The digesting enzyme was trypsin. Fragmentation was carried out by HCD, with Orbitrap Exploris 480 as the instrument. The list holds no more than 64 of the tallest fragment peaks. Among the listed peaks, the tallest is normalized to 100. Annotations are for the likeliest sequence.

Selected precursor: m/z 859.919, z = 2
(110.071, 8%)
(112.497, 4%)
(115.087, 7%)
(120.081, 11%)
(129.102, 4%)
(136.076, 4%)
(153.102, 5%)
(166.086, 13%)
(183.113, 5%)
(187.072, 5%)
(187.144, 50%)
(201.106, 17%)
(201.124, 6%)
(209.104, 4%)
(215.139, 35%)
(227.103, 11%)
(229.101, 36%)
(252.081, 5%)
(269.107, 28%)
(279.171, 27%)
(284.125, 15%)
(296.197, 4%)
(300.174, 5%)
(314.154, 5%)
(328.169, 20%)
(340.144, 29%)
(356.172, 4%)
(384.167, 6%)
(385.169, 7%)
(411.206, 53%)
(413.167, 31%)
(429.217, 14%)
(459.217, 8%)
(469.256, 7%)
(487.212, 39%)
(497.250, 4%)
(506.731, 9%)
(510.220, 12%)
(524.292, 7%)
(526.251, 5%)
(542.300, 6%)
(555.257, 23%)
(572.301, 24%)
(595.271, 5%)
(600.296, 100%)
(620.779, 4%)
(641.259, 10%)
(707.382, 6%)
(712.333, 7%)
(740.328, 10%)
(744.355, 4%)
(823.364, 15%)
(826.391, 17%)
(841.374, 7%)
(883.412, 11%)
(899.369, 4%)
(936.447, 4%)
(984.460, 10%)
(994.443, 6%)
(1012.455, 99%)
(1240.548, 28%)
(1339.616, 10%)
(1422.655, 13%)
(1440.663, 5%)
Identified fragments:
166.09 y1+ +F
279.17 y2+ +L
707.38 y6+
269.11 b2+ +MH
340.14 b3+ +A
487.21 b4+ +F
600.30 b5+ +L
826.39 b7+ +PE
883.41 b8+ +G
1012.46 b9+ +E
506.73 b9++
555.26 b10++ +P
1240.55 b11+ +M
620.78 b11++
1339.62 b12+ +V
1440.66 b13+ +T
994.44 b9-H2O+
1422.66 b13-H2O+
459.22 a4+
572.30 a5+
984.46 a9+
183.11 internal VT-H2O
187.07 internal EG
187.14 internal TL-CO
201.11 internal PM-CO
201.12 internal VT
209.10 internal HA
215.14 internal TL
227.10 internal PE
229.10 internal PM
284.13 internal PEG
328.17 internal PMV
356.17 internal HAF
413.17 internal PEGE
429.22 internal PMVT
469.26 internal HAFL
510.22 internal PEGEP
542.30 internal PMVTL
641.26 internal PEGEPM
110.07 imm H
120.08 imm F
Putative peptide: MHAFLPEGEPMVTLF 99%
Mods: none | Intensity explained: 82% | Bonds covered: 12 of 14 | Neutral mass: 1717.823 Da | Termini: one end was not made by the enzyme | Order not shown by the fragments: M1-H2, P6-E7